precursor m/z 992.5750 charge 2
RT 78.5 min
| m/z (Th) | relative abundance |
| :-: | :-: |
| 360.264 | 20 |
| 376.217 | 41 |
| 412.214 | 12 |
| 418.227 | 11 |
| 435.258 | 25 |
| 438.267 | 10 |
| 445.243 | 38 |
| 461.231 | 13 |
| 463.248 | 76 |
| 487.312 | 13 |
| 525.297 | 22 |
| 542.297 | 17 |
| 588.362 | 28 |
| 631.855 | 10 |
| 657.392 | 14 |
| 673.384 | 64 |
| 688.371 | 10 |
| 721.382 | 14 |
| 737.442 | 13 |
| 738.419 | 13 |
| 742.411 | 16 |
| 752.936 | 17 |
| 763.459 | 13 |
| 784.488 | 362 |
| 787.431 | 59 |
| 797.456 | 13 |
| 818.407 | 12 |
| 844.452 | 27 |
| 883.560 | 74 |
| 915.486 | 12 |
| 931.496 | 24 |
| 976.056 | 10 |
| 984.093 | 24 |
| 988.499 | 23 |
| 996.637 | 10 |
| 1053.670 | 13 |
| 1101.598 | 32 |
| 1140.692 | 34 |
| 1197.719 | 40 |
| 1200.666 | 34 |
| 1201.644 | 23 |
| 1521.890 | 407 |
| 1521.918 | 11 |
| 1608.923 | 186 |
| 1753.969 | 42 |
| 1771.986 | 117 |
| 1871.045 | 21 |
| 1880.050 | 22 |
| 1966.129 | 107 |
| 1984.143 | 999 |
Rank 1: LVYSPLNGSGLVPVTQVLK
Confidence in the match: 0.99
Modified residues: none; Error: -2.5 ppm; Backbone bonds with an ion: 13 of 18; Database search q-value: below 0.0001; Residues the ladder does not order: P5-L6, P13-V14, Q16-K19
Annotated peaks: 376.217 is b3 | 412.214 is int(SPLN) | 435.258 is a4 | 445.243 is b4-H2O | 463.248 is b4 | 487.312 is y4 | 525.297 is int(PVTQV) | 542.297 is b5-H2O | 588.362 is y5 | 673.384 is b6 | 752.936 is y15-NH3++ | 784.488 is y7 | 787.431 is b7 | 844.452 is b8 | 883.560 is y8 | 931.496 is b9 | 988.499 is b10 | 996.637 is y9 | 1053.670 is y10 | 1101.598 is b11 | 1140.692 is y11 | 1197.719 is y12 | 1200.666 is b12 | 1521.890 is y15 | 1608.923 is y16 | 1753.969 is y17-H2O | 1771.986 is y17 | 1871.045 is y18 | 1984.143 is parent

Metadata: Enzyme: trypsin.